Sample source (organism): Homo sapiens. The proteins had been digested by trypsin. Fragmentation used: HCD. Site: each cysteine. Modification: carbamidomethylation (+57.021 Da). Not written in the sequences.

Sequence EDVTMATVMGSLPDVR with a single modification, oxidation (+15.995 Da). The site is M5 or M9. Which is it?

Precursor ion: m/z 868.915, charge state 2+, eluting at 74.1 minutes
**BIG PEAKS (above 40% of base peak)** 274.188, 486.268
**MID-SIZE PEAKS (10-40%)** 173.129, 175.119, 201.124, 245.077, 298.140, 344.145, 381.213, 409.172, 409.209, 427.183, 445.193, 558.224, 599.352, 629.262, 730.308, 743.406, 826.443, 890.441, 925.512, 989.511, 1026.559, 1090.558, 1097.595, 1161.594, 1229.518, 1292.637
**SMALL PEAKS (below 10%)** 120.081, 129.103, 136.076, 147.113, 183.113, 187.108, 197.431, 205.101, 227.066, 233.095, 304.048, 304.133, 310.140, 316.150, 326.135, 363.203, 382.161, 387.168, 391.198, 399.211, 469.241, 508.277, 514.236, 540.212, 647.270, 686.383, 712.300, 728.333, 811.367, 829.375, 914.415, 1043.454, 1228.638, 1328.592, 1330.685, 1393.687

The modification is placed on M9, which gives EDVTMATVM[Oxidation]GSLPDVR. The ions y8 at 890.441, y10 at 1090.558 and y11 at 1161.594 fit M9 and not M5.

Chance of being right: 0.99
Annotation:
  274.188 y2
  486.268 y4
  743.406 y7
  890.441 y8
  1090.558 y10
  1161.594 y11
  427.183 b4-H2O
  245.077 b2
  1097.595 y11-CH4SO
  1026.559 y10-CH4SO
  826.443 y8-CH4SO
  989.511 y9
  175.119 y1
  925.512 y9-CH4SO
  173.129 int VT-CO
  629.262 b6-H2O
  344.145 b3
  1292.637 y12
  445.193 b4
  201.124 int VT
  599.352 y5
  558.224 b5-H2O
  730.308 b7-H2O
  1228.638 y12-CH4SO
  316.150 a3
  1393.687 y13
  233.095 int TM
  227.066 b2-H2O
  326.135 b3-H2O
  686.383 y6
  469.241 y4-NH3
  829.375 b8-H2O
  647.270 b6
  304.133 int TMA
  183.113 int VT-H2O
  205.101 int TM-CO